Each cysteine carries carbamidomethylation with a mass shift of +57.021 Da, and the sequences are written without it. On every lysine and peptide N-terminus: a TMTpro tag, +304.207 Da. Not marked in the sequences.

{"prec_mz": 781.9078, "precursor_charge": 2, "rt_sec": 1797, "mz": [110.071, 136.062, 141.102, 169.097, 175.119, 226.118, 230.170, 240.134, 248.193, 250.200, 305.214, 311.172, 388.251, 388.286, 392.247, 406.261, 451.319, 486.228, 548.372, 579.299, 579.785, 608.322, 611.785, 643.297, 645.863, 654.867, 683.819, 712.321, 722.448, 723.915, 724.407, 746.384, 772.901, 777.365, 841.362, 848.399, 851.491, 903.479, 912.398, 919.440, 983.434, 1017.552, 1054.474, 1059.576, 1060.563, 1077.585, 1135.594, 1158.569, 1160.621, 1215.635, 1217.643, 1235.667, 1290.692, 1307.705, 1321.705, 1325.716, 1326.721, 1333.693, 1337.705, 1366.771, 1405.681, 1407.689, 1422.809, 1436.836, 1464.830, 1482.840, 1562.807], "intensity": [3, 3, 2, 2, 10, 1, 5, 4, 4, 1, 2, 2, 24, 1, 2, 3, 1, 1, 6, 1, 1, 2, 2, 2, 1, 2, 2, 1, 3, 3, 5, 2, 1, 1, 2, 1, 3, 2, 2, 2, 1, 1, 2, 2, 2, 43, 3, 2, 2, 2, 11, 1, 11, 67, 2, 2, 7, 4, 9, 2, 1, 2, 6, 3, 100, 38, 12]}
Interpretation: T(ph)PEEKDR (confidence 0.98)
Modified residues: phosphorylation on T1
Formula: C51[13C]14H110N13[15N]4O24P
Theoretical neutral mass: 1561.7998 Da
Matched intensity: 18%
Cleavages seen: 4 of 6
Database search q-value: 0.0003
Fragment annotation: {"y1": 175.119, "whole tag": 305.214, "b1": 486.228, "b6-H3PO4²⁺": 645.863, "b3": 712.321, "y3": 722.448, "precursor-H2O²⁺": 772.901, "b4": 841.362, "y4": 851.491, "y6-H2O": 1059.576, "y6-NH3": 1060.563, "y6": 1077.585, "precursor": 1562.807}

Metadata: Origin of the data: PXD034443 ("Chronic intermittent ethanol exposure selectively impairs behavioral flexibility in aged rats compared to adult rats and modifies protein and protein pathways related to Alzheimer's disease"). The material is from Rattus norvegicus. Sample conditions: material: hippocampus; time: young adult (8 weeks old at start); extract: phosphopeptide enrichment; tmt mix: ethanol gavage and water gavage rats; fraction: 3. enzyme=trypsin. Mass spectrometer used: Q Exactive HF.